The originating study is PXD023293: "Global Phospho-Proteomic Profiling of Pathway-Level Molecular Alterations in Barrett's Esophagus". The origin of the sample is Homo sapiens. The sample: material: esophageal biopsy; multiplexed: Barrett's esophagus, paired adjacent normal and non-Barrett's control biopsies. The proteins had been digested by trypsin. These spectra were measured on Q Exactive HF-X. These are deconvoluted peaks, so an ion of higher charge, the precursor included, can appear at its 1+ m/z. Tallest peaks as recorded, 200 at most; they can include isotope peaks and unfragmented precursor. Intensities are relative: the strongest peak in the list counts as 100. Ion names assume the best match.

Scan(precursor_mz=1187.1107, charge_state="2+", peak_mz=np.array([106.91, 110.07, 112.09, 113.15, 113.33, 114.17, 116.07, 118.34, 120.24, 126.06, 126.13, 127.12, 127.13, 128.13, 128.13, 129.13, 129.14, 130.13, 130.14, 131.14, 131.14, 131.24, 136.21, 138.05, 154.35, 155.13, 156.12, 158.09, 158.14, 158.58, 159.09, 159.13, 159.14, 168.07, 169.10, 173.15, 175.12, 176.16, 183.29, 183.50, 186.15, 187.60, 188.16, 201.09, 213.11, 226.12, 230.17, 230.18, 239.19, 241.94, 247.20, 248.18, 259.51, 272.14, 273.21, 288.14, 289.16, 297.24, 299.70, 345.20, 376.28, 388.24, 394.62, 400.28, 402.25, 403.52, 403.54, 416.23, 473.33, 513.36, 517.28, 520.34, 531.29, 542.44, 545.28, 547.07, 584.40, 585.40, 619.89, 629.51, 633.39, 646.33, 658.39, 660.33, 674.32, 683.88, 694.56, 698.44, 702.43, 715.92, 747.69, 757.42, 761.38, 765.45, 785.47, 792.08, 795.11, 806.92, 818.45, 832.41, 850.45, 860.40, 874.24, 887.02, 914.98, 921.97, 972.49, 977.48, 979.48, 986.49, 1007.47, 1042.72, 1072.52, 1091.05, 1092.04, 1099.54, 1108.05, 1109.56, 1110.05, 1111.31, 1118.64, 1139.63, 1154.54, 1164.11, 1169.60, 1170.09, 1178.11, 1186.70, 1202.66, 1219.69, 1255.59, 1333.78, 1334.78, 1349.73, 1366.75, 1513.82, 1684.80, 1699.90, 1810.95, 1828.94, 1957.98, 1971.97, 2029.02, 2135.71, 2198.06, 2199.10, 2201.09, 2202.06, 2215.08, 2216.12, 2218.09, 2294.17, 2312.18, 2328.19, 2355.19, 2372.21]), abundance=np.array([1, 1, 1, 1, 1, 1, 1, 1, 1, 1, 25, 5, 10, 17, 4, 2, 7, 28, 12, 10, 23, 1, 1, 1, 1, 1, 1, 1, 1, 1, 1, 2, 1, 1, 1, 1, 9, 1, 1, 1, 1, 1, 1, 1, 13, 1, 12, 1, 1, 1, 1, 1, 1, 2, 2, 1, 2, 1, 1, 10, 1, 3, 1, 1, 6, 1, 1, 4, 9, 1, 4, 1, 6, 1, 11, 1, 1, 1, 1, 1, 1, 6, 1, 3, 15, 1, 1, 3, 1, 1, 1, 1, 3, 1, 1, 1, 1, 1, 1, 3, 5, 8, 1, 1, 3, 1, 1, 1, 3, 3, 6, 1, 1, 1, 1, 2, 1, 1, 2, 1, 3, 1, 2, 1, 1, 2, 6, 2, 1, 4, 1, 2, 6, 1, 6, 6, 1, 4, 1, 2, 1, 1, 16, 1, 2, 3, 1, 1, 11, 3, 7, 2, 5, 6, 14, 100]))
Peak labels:
112.09 imm R-NH3
126.13 reporter ion
127.12 reporter ion
127.13 reporter ion
128.13 reporter ion
128.13 reporter ion
129.13 reporter ion
129.14 reporter ion
130.13 reporter ion
130.14 reporter ion
131.14 reporter ion
131.14 reporter ion
158.09 y1-NH3+
159.09 imm W
175.12 y1+
201.09 internal AE
230.17 cleaved tag
272.14 y2-NH3+
289.16 y2+
345.20 b1+
388.24 a2+
402.25 y3+
416.23 b2+
517.28 a3+
531.29 y4+
545.28 b3+
646.33 a4+
660.33 y5+
674.32 b4+
683.88 y9++
757.42 y10++
761.38 y6+
806.92 b9++
832.41 a5+
850.45 y11++
860.40 b5+
914.98 y12++
921.97 b11++
977.48 b12-H2O++
986.49 b12++
1007.47 b6+
1091.05 b14-H2O++
1118.64 y7+
1154.54 b7+
1178.11 precursor-H2O++
1202.66 y8-NH3+
1219.69 y8+
1255.59 b8+
1349.73 y9-NH3+
1366.75 y9+
1513.82 y10+
1699.90 y11+
1828.94 y12+
1957.98 y13+
1971.97 b12+
2029.02 y14+
2199.10 b14+
Assignment: [TMT6plex]-DAEEWFFTK[TMT6plex]TEELNR
Match confidence: secure
Molecular formula: C102[13C]8H163N23[15N]2O33; Mass error: +0.6 ppm; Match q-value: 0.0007; From protein: Keratin, type I cytoskeletal 14 (KRT14, P02533); Protein positions: 301-315; Neutral mass: 2372.207 Da; Residues whose order the peaks leave open: none